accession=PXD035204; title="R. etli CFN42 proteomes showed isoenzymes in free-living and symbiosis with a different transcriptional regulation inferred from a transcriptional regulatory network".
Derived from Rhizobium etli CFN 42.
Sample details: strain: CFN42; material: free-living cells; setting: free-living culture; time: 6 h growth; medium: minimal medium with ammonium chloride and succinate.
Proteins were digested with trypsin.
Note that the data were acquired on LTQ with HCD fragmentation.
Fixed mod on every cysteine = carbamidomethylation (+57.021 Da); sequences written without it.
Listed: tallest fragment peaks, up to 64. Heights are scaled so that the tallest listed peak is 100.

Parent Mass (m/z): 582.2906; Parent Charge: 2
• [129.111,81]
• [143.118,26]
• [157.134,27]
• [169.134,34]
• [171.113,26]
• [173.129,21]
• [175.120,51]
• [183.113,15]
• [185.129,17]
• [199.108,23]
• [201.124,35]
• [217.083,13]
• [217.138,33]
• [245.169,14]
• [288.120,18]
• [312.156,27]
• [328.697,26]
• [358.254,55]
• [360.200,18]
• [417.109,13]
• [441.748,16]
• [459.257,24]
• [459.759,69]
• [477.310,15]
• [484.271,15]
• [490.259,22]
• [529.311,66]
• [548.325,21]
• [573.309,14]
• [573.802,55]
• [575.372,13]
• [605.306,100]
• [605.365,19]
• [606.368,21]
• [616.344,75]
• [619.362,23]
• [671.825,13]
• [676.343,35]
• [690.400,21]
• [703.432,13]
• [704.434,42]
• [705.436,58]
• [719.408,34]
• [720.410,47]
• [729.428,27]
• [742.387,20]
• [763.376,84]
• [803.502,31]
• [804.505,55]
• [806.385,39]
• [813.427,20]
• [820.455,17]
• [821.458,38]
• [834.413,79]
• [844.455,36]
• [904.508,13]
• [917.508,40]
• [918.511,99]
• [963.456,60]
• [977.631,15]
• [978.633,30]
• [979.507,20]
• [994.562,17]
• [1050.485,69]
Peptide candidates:
  ISEASAPFGER (0.99)
Modifications: none
Monoisotopic mass: 1162.5619 Da
Mass error: +4.1 ppm
Backbone bonds with an ion: 7 of 10
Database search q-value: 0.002
Observed mass: 1162.567 Da
Residues whose order the peaks leave open: P7-E10
Explained peaks:
| m/z | ion |
|---|---|
| 173.13 | a2 |
| 175.12 | y1 |
| 183.11 | b2-H2O |
| 201.12 | b2 |
| 288.12 | SEA internal |
| 312.16 | b3-H2O |
| 605.31 | y5 |
| 676.34 | y6 |
| 763.38 | y7 |
| 834.41 | y8 |
| 963.46 | y9 |
| 1050.49 | y10 |